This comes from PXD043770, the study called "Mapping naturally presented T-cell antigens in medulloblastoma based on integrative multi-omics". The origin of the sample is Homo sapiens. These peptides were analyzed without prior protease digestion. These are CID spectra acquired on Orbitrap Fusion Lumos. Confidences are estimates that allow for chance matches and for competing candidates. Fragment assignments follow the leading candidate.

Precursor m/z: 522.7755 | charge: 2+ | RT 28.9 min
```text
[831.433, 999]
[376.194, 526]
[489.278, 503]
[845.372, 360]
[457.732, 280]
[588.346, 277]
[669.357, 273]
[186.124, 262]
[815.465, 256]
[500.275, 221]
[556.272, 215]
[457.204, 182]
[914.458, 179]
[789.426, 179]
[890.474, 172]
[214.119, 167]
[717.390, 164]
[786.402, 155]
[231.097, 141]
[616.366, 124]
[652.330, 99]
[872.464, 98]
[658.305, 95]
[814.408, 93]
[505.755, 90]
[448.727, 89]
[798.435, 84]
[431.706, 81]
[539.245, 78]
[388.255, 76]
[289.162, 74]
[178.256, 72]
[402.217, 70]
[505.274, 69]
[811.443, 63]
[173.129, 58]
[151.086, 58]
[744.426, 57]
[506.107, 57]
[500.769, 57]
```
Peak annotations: 289.162 y2 +NR, 376.194 y3 +S, 489.278 y4 +I, 588.346 y5 +V, 717.390 y6 +E, 831.433 y7 +N, 214.119 b2 +NV, 457.204 b4 +NE, 556.272 b5 +V, 669.357 b6 +I, 814.408 y7-17, 539.245 b5-17, 652.330 b6-17, 186.124 a2
Matches:
* NVNEVISNR [0.99]
Modified residues: none | Molecular formula: C42H73N15O16 | Bonds covered: 6 of 8 | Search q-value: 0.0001 | Protein's organism: Homo sapiens | Order taken from the database: N1-V2, N8-R9
Another precursor seems to contribute: TEAQVEKQL, charge 2, m/z 523.28; its peaks: 231.097 b2, 388.255 y3, 616.366 y5, 658.305 b6, 744.426 y6, 786.402 b7, 815.465 y7, 914.458 b8